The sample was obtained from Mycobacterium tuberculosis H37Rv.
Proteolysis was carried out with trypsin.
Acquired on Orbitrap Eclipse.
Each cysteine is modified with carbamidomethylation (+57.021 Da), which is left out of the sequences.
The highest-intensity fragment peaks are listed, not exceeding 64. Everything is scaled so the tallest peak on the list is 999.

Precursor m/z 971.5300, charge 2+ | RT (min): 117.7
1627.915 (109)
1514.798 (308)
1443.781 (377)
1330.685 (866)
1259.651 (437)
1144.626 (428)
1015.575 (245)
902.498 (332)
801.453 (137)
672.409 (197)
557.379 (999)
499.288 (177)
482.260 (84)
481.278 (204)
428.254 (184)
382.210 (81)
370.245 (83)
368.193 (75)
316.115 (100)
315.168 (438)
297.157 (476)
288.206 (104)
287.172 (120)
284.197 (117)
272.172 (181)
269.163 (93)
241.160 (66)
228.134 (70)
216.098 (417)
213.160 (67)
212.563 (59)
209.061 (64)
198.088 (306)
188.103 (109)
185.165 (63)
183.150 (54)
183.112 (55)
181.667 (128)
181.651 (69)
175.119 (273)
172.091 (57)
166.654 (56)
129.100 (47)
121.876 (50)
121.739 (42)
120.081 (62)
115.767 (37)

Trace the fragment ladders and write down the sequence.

The precursor is at m/z 971.5300, its charge is 2+, and its neutral mass is 1941.045 Da.

Series: y; read from: C-terminus; start: water plus a proton (19.018):
y1 175.119: +156.101 = R
y2 288.206: +113.087 = L/I
y ion 557.379: +269.173 = a gap consistent with L/I + R
y ion 672.409: +115.030 = D
y ion 801.453: +129.044 = E
y ion 902.498: +101.045 = T
y ion 1015.575: +113.077 = L/I
y ion 1144.626: +129.051 = E
y ion 1259.651: +115.025 = D
y ion 1330.685: +71.034 = A
y ion 1443.781: +113.096 = L/I
y ion 1514.798: +71.017 = A
End of the y ladder to MH+: 427.25 = a gap of unknown composition

Reading from the N-terminal end, the b series starts at a proton (1.007):
b2 216.098: +215.091 = a gap consistent with N + T, or Q + S
b3 315.168: +99.070 = V
b4 428.254: +113.086 = L/I
b5 499.288: +71.034 = A

Partial sequence: [215.091 Da]VLALADELTED[269.173 Da]LR. L = Leu or Ile.

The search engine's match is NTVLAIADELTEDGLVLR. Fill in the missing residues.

215.091 = NT (calculated 215.091)
269.173 = GLV (calculated 269.174)
Peptide mass: 1941.042 Da (calculated).

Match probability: 0.99
Interpreted peaks: 175.119 y(1); 185.165 internal-VL-28; 188.103 a(2); 198.088 b(2)-18; 213.160 internal-VL; 216.098 b(2); 284.197 internal-VLA; 287.172 a(3); 288.206 y(2); 297.157 b(3)-18; 315.168 b(3); 316.115 internal-ADE; 370.245 y(3)-17; 428.254 b(4); 481.278 b(5)-18; 482.260 b(5)-17; 499.288 b(5); 557.379 y(5); 672.409 y(6); 801.453 y(7); 902.498 y(8); 1015.575 y(9); 1144.626 y(10); 1259.651 y(11); 1330.685 y(12); 1443.781 y(13); 1514.798 y(14); 1627.915 y(15)